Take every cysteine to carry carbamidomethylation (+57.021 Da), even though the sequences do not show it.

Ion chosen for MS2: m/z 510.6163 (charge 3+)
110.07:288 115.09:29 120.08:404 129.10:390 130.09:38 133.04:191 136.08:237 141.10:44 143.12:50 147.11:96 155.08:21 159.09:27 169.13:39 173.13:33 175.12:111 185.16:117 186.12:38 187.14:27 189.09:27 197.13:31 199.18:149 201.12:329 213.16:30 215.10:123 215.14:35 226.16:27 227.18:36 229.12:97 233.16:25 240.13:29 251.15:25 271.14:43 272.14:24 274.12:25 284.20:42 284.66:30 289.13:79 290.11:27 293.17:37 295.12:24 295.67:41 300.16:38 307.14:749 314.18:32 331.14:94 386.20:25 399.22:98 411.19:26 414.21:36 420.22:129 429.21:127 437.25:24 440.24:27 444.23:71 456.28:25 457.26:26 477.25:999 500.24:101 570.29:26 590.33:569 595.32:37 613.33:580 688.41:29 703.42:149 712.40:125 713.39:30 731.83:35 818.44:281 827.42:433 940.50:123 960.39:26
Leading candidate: AK(gg)DALVDIIGICK [0.99]
Molecular formula: C66H116N18O21S
Error: -0.8 ppm
Intensity explained: 77%
Observed mass: 1528.827 Da
Peak identities: 129.10 is y1-H2O | 130.09 is y1-NH3 | 133.04 is imm C(cam) | 147.11 is y1 | 185.16 is int LV-CO | 199.18 is int II-CO | 201.12 is int DI-CO | 213.16 is int LV | 215.10 is int VD | 227.18 is int II | 229.12 is int DI | 274.12 is int IC | 284.20 is int ALV | 289.13 is y2-H2O | 290.11 is y2-NH3 | 295.67 is y5²⁺ | 300.16 is int DAL | 307.14 is y2 | 314.18 is b2 | 331.14 is int GIC | 399.22 is int DALV | 411.19 is b3-H2O | 420.22 is y3 | 429.21 is b3 | 444.23 is int IGIC | 477.25 is y4 | 500.24 is b4 | 590.33 is y5 | 595.32 is b5-H2O | 613.33 is b5 | 703.42 is y6 | 712.40 is b6 | 818.44 is y7 | 827.42 is b7 | 940.50 is b8

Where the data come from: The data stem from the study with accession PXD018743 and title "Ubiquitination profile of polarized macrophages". The sample was prepared from Mus musculus. Experimental condition: material: macrophages; treatment: lipopolysaccharide; extract: K-ε-GG ubiquitin remnant peptide enrichment. The peptides result from digestion with trypsin. Acquired on Q Exactive with HCD.